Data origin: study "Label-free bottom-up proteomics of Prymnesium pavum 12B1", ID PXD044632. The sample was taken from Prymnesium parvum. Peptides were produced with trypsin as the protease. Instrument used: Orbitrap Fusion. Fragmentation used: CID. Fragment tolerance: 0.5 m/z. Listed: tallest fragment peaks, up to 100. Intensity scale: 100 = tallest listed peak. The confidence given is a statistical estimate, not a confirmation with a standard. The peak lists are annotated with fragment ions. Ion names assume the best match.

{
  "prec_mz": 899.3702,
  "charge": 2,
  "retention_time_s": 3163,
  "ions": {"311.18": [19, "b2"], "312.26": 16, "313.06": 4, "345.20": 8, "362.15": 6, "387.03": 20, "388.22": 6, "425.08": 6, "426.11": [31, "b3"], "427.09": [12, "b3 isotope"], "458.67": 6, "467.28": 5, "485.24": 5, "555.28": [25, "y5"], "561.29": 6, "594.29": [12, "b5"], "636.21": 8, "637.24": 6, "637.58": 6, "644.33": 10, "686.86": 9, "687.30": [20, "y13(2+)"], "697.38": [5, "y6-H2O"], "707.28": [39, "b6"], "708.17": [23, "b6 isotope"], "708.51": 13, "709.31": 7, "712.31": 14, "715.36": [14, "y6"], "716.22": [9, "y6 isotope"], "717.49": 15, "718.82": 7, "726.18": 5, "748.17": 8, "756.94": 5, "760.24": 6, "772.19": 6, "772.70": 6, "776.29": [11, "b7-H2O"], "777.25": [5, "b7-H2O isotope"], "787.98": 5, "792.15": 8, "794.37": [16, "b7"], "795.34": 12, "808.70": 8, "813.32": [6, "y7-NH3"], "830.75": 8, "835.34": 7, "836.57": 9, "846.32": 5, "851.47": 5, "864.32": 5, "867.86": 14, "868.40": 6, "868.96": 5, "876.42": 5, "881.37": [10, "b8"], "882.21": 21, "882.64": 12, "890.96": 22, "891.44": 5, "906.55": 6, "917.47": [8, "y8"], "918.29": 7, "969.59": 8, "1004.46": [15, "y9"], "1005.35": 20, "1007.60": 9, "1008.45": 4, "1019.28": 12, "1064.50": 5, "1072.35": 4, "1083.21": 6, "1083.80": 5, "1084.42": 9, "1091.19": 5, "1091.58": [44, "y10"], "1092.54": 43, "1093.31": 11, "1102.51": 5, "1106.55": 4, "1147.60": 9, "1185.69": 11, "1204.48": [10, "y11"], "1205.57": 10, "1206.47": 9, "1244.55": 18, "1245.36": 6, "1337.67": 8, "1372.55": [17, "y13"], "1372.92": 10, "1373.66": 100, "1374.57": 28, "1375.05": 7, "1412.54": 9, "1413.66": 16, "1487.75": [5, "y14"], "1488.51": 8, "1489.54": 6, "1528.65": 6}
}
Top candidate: M(ox)YDPALSSSDC(cam)PAPDR, 99%
Modifications: oxidation on M1 and carbamidomethylation on C11
Formula: C73H112N20O29S2
Calculated monoisotopic mass: 1796.7346 Da
Precursor mass error: -4.8 ppm
Share of listed intensity explained: 31%
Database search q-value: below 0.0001
From protein: Uncharacterized protein (AB1Y20_002388, A0AB34J8X6)
Observed mass: 1796.726 Da
Order not shown by the fragments: M1-Y2, P4-A5, S9-D10, P12-R16